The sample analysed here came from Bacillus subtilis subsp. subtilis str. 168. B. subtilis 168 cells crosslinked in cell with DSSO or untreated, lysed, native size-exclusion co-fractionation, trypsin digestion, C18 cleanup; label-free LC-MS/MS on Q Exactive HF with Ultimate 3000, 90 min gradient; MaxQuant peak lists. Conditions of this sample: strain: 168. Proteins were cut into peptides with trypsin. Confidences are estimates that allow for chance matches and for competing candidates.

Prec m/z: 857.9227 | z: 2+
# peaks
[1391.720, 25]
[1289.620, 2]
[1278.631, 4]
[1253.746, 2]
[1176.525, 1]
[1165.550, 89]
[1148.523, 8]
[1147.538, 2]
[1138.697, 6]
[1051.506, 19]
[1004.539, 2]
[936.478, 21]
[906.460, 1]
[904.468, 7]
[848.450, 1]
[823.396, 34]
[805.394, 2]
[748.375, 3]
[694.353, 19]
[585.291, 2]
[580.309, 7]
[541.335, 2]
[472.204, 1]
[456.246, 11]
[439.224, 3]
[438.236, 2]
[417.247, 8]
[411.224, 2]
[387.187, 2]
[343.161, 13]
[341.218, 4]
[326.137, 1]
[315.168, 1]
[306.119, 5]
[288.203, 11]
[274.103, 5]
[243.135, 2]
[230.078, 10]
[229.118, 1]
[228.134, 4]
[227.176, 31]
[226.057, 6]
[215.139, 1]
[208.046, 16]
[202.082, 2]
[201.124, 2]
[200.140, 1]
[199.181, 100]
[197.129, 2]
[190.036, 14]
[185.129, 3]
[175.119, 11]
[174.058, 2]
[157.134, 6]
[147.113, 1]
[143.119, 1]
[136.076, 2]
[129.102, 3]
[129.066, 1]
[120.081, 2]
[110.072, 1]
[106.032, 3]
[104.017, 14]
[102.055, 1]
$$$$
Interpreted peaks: y1 +R (175.12); y2 +I (288.20); b2 +DN (230.08); b3 +I (343.16); b4 +I (456.25); b6 +HT (694.35); b9 +DIE (1051.51); b3-NH3 (326.14); b4-H2O (438.24); b4-NH3 (439.22); a2 (202.08); a3 (315.17); int(NII) (341.22); E immonium (102.06); H immonium (110.07); F immonium (120.08)
Leading candidate: DNIIHTDIEFNDIR [high, 99%]
Modified residues: none
Chemical formula: C74H115N21O26
Monoisotopic mass: 1713.8322 Da
Explained intensity: 20%
Bond coverage: 7 of 13
From protein: Stress response UPF0229 protein YhbH (yhbH, P45742)
Protein positions: 148-161
Protein's organism: Bacillus subtilis
Order taken from the database: D1-N2, H5-T6, D7-E9, F10-D12